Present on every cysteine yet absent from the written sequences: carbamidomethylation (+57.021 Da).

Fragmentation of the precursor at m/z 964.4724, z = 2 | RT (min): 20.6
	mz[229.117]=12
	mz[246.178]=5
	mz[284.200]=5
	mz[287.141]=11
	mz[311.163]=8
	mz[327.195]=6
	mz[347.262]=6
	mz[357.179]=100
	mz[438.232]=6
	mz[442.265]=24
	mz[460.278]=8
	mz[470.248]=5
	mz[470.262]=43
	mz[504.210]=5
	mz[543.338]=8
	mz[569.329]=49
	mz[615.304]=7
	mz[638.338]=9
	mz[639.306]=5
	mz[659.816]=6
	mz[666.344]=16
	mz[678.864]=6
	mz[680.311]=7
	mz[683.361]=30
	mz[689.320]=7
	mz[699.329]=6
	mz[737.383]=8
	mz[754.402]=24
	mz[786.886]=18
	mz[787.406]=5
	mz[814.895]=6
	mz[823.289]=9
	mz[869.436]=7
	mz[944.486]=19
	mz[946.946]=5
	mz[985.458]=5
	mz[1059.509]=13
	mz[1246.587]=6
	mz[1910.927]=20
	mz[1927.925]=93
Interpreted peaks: 229.12 = internal-LD, 246.18 = y2, 357.18 = b4, 442.27 = y4-H2O, 460.28 = y4, 470.26 = b5, 569.33 = b6, 666.34 = b7-NH3, 680.31 = y12²⁺, 683.36 = b7, 737.38 = b8-NH3, 754.40 = b8, 869.44 = b9, 944.49 = y8, 1059.51 = y9
Match: N(+0.98)GLALVNADDPNCLDVVK
Confidence: confident, 98%
Modifications: deamidation on N1
Elemental formula: C81H134N22O30S
Error: -2.8 ppm
Matched intensity: 57%
Taxon: Akkermansia muciniphila
Measured neutral mass: 1926.930 Da
Order not fixed by the main ion series: N1-A4, P11-L14, D15-V16, V17-K18

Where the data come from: Taxon: Akkermansia muciniphila ATCC BAA-835. Sample conditions: strain: ATCC BAA-835; treatment: monoculture; medium: BHI base medium; material: cell pellet; time: 24 h. The digest was prepared with trypsin. The instrument used was timsTOF Pro.